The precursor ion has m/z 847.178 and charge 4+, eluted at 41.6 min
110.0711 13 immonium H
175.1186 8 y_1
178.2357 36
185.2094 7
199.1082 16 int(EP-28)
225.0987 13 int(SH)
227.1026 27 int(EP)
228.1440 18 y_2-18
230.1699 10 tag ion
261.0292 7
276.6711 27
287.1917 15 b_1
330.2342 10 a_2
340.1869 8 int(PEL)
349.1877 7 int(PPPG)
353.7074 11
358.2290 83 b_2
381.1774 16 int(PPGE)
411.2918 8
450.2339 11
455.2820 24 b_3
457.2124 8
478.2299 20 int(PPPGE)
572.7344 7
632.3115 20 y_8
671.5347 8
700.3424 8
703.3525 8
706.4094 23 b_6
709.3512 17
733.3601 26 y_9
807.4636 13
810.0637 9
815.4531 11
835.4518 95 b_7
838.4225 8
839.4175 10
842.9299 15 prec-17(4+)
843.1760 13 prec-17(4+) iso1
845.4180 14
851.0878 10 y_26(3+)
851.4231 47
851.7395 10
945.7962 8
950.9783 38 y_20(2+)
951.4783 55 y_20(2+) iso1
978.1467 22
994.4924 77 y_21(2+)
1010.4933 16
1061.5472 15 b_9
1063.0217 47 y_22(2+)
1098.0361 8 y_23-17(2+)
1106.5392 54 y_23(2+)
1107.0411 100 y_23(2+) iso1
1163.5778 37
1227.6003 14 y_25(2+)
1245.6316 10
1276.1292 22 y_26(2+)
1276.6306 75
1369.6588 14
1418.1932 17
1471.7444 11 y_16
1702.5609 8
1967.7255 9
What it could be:
* [TMT6plex]-GAPPPGEPELSHSGSERPEQTGLLTGGASGGAR [secure, 99%]
PTMs: a TMT 6/10/11-plex tag on the N-terminus
Molecular formula: C139[13C]4H230N43[15N]O51
Backbone bonds with an ion: 15 of 32
Protein's organism: Felis catus
Measured neutral mass: 3384.683 Da
Order not fixed by the main ion series: P4-G6, G14-R17, P18-L24, G26-A32

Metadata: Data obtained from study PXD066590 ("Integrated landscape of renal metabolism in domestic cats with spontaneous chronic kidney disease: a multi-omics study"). This one is from Felis catus. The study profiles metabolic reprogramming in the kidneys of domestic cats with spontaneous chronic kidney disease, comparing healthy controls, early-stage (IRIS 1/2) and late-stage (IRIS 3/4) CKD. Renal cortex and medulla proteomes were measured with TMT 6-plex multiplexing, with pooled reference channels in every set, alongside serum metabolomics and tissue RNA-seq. Sample conditions: material: kidney medulla. The proteins underwent trypsin digestion. Measured on Orbitrap Fusion Lumos.